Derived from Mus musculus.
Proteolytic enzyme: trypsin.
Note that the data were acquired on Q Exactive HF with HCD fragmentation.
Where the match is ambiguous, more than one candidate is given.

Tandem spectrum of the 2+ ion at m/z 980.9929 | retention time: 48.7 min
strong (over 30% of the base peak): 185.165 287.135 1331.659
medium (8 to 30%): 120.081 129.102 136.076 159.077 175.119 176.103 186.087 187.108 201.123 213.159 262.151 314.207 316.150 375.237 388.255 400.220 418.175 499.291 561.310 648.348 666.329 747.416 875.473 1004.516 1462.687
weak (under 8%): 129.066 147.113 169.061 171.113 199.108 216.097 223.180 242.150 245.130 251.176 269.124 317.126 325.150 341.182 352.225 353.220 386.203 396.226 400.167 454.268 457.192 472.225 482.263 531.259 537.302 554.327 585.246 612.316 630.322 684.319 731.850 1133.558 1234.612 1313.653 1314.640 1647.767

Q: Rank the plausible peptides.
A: LVTGQMPTEEQVSWLSR 0.99

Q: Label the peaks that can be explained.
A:
y1: 175.119
y2: 262.151
y3: 375.237
y4: 561.310
y5: 648.348
y6: 747.416
y7: 875.473
y8: 1004.516
y9: 1133.558
y10: 1234.612
y11: 1331.659
y11^2: 666.329
y12: 1462.687
y12^2: 731.850
y14: 1647.767
b2: 213.159
b3: 314.207
b5: 499.291
b6: 630.322
b12: 1313.653
y11-NH3: 1314.640
b4-H2O: 353.220
b5-NH3: 482.263
b6-H2O: 612.316
a2: 185.165
int(TG): 159.077
int(PT-CO): 171.113
int(GQ): 186.087
int(VS): 187.108
int(PT): 199.108
int(VT): 201.123
int(TGQ-H2O): 269.124
int(TGQ): 287.135
int(GQM): 317.126
int(VTGQ): 386.203
int(TGQM): 418.175
int(PTEE): 457.192
int(PTEEQV): 684.319

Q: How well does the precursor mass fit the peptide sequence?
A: The calculated m/z is 980.9935, so the error is -0.6 ppm.

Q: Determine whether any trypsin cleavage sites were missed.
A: No, none.

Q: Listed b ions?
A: b2, b3, b5, b6 and b12.

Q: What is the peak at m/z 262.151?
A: At m/z 262.151: y2, corresponding to the last 2 residues (SR), charge 1+.